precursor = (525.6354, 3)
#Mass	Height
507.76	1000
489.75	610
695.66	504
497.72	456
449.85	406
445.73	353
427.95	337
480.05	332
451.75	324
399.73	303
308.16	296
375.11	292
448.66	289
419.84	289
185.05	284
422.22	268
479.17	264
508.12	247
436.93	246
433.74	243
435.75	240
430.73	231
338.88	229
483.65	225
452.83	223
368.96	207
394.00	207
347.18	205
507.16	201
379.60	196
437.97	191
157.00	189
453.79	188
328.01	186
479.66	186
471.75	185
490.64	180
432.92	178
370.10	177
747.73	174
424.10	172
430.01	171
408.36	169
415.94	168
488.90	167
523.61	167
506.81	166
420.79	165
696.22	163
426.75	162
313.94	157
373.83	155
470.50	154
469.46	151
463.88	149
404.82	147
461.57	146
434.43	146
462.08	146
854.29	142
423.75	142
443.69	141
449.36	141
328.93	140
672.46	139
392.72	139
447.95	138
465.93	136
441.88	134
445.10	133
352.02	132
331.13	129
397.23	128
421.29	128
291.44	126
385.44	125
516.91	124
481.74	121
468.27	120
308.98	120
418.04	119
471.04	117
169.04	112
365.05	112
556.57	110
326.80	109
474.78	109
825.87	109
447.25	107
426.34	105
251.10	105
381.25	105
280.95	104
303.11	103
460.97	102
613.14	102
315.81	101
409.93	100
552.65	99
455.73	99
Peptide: ALAAALSQIEKQFGK - 80%
Precursor neutral mass: 1573.884 Da
What each peak is: 185.05: b2, 479.17: y4, 489.75: y8(2+), 613.14: b12(2+), 695.66: y13(2+)

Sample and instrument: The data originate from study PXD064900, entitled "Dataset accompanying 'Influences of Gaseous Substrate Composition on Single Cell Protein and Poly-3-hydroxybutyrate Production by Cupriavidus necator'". The sample derives from Cupriavidus necator H16. Sample conditions: strain: H16 (ATCC 17699); material: cell pellet; medium: defined minimal medium DSM 55 modified. The protease here was trypsin. Spectra from Orbitrap Fusion Lumos. Fragment tolerance: 0.5 m/z.